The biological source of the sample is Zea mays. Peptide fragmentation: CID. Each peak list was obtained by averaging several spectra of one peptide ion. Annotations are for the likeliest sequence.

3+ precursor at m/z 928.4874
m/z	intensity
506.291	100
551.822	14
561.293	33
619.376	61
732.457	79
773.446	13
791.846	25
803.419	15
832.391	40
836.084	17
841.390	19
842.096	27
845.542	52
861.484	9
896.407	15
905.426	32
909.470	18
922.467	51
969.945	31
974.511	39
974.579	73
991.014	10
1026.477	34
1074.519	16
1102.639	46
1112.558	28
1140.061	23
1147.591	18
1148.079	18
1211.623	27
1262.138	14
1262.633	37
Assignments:
- y4, 506.291
- y9++, 551.822
- b5, 561.293
- y5, 619.376
- y6, 732.457
- b7, 803.419
- b14-H2O++, 832.391
- b14++, 841.390
- y7, 845.542
- b15-H2O++, 896.407
- b15++, 905.426
- y15++, 909.470
- precursor-H2O+++, 922.467
- b16++, 969.945
- y8, 974.579
- y16++, 991.014
- b17++, 1026.477
- b18-NH3++, 1074.519
- y9, 1102.639
- y19++, 1147.591
- y19++ iso1, 1148.079
- y20++, 1211.623
- y21++, 1262.138
- y21++ iso1, 1262.633
Candidates: {"LFTQAELYHFC(cam)ASIQELIIPVYK": "99%"}
Explained intensity: 83% | Order taken from the database: L1-F2, E6-L7, H9-I14, P20-K23